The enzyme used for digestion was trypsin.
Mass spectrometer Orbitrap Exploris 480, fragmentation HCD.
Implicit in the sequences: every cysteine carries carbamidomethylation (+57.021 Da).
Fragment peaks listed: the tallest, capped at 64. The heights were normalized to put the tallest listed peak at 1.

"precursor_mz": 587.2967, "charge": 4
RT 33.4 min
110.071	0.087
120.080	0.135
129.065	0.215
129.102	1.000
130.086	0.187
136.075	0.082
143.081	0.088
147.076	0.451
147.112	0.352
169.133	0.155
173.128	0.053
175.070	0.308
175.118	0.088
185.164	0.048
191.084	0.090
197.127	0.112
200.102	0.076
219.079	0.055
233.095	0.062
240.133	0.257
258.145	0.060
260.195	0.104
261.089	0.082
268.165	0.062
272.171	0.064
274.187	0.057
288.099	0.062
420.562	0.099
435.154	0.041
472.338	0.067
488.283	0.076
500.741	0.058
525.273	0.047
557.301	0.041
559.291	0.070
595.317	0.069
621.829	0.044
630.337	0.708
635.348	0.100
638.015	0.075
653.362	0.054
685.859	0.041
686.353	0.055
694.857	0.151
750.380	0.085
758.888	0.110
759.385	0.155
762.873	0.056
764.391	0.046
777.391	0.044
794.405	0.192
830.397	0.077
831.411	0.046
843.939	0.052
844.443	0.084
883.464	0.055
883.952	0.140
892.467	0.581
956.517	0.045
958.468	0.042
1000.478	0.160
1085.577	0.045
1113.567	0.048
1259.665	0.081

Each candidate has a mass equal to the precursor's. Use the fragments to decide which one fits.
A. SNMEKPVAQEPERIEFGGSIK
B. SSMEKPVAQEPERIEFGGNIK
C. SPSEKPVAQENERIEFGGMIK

Answer: B

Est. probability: 99%
Ions assigned:
  120.080 imm F
  129.102 y1-18
  130.086 y1-17
  147.076 a2
  147.112 y1
  169.133 int. PV-28
  175.070 b2
  191.084 int. SM-28
  197.127 int. PV
  200.102 int. AQ
  219.079 int. SM
  233.095 int. ME-28
  240.133 int. EK-18
  258.145 int. EK
  260.195 y2
  261.089 int. ME
  268.165 int. PVA
  288.099 b3-18
  420.562 y11(3+)
  435.154 b4
  488.283 y5
  595.317 y16(3+)
  621.829 y11-17(2+)
  630.337 y11(2+)
  635.348 y6
  638.015 y17(3+)
  685.859 y12-18(2+)
  686.353 y12-17(2+)
  694.857 y12(2+)
  750.380 y13-17(2+)
  758.888 y13(2+)
  759.385 y13(2+) M+1
  764.391 y7
  794.405 y14(2+)
  830.397 b8
  843.939 y15(2+)
  844.443 y15(2+) M+1
  883.464 y16-18(2+)
  883.952 y16-17(2+)
  892.467 y16(2+)
  956.517 y17(2+)
  958.468 b9
  1259.665 y11